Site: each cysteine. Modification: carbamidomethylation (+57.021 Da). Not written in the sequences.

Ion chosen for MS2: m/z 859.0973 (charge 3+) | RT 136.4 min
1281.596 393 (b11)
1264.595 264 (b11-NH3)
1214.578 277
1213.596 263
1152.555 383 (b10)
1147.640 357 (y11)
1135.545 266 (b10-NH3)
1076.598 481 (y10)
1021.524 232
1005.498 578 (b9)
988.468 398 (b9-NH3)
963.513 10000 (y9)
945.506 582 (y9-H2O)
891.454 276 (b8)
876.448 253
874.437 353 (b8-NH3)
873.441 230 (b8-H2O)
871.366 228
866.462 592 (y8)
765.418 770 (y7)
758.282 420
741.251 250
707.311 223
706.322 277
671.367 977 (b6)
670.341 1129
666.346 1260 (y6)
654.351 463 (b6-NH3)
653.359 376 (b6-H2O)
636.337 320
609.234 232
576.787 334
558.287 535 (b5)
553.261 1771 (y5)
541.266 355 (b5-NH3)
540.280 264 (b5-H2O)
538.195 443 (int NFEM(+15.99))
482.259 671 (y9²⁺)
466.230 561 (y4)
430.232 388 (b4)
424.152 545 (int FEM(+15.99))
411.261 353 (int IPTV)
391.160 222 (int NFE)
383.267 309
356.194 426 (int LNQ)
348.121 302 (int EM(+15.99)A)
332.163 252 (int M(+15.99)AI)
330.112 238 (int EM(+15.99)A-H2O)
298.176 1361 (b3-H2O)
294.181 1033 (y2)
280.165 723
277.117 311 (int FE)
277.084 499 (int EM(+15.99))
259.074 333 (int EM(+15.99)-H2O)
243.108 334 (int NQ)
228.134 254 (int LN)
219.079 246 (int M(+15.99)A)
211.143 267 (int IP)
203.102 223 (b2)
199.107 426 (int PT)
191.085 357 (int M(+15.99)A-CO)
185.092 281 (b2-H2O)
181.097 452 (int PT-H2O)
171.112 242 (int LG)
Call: TTLNQLGYNFEM(+15.99)AIPTVISGDFK (99%)
PTMs: oxidation on M12
Elemental formula: C116H179N27O37S
Mass error: +1.0 ppm
Share of listed intensity explained: 86%
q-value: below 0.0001

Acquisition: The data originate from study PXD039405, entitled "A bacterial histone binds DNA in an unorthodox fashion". Conditions of this sample: organism: Bdellovibrio bacteriovorus; material: cells; extract: whole cell extract; method: Q Exactive, HCD, 120 min gradient. The peptides come from proteins digested with trypsin. The fragments were produced by HCD.